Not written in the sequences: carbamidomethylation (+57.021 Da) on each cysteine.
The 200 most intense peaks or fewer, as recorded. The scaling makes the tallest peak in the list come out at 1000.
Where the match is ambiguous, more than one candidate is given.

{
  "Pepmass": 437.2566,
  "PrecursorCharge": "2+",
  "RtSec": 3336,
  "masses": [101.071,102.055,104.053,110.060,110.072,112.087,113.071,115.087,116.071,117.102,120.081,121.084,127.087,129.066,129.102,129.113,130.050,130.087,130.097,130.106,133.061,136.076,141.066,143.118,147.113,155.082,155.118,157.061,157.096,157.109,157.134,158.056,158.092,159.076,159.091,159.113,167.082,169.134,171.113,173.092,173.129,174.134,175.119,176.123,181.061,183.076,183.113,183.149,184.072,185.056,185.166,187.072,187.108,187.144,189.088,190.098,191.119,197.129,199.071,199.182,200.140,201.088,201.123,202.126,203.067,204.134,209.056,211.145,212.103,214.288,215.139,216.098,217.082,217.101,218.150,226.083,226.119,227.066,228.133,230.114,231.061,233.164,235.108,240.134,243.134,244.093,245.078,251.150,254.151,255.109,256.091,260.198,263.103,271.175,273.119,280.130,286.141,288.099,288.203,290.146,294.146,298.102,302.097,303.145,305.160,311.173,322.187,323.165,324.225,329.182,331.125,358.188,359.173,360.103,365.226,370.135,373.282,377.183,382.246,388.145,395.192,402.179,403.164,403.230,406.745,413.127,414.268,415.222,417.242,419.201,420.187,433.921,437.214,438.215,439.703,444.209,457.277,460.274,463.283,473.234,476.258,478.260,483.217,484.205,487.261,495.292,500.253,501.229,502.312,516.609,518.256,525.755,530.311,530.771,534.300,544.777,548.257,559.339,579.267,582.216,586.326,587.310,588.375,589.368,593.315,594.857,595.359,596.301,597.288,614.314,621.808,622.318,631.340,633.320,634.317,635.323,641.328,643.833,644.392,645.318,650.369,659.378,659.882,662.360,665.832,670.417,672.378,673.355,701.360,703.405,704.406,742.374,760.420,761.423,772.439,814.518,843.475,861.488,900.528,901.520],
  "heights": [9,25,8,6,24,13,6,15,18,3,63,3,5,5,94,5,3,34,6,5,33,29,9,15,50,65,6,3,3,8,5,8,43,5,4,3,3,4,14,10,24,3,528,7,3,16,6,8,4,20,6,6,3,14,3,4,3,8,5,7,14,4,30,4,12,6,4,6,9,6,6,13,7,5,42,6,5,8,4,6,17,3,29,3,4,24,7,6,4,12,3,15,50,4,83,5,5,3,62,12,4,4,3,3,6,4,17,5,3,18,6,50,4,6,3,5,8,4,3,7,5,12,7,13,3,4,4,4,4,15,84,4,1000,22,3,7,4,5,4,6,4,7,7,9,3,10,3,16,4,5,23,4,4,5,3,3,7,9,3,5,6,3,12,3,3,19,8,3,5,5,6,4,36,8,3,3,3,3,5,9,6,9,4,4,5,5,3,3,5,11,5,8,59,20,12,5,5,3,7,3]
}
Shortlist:
1) LGDSQLIK: 0.85
Chemical formula: C38H68N10O13
Backbone bonds with an ion: 6 of 7
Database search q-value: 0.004
Source protein: RSE1/DDB1/CPSF1 first beta-propeller domain-containing protein (DPMN_006552, A0A9D4MUT1)
Residues: 328-335
Order not shown by the fragments: S4-Q5
Peak assignments: 147.11 (y1 +K); 260.20 (y2 +I); 373.28 (y3 +L); 588.38 (y5 +SQ); 703.41 (y6 +D); 760.42 (y7 +G); 171.11 (b2 +LG); 286.14 (b3 +D); 501.23 (b5 +SQ); 614.31 (b6 +L); 129.10 (y1-H2O); 130.09 (y1-NH3); 483.22 (b5-H2O); 484.21 (b5-NH3); 596.30 (b6-H2O); 597.29 (b6-NH3); 143.12 (a2); 473.23 (a5); 101.07 (imm Q); 704.41 (y6+i); 761.42 (y7+i)

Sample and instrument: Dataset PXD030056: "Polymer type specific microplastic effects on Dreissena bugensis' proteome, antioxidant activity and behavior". In terms of species, the sample is from Dreissena rostriformis bugensis. Recorded for this sample: material: digestive gland. The digest was prepared with trypsin. Instrument of acquisition: Q Exactive HF-X.